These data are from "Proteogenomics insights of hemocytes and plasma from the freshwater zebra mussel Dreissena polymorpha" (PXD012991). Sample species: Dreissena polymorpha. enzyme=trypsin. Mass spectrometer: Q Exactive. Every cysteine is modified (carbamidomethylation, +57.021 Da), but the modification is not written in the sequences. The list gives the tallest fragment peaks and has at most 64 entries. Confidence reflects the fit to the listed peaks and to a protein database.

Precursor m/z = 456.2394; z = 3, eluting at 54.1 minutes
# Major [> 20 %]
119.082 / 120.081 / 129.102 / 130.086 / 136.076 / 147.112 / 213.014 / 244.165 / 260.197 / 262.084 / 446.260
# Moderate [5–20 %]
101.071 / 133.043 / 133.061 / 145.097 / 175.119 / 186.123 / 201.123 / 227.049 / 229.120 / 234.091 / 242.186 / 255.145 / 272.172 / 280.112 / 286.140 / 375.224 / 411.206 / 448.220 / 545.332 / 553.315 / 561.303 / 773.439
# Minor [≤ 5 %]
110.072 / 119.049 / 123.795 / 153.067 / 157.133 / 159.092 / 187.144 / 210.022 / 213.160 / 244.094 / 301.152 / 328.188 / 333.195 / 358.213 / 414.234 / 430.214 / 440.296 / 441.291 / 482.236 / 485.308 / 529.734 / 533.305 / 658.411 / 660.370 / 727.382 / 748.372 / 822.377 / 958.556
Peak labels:
120.081  imm. F
129.102  y1-H2O+
130.086  y1-NH3+
133.043  imm. C(cam)
147.112  y1+
186.123  GK internal
201.123  DL-CO internal
213.160  LV internal
229.120  DL internal
234.091  a2+
242.186  y2-H2O+
260.197  y2+
262.084  b2+
286.140  VAD internal
301.152  GKD internal
328.188  DLV internal
375.224  y3+
414.234  GKDL internal
446.260  y4+
448.220  FGKD internal
545.332  y5+
553.315  y10++
658.411  y6+
773.439  y7+
822.377  b7+
958.556  y9+
Putative peptide: TCFGKDLVADLK
Probability correct: 99%
Modified residues: only the fixed ones; Chemical formula: C60H99N15O19S; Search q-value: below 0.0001; Protein match: Annexin (DPMN_025094, A0A9D4LQG7); Residues: 302-313; Protein's organism: Dreissena polymorpha; Order not shown by the fragments: T1-C2, G4-K5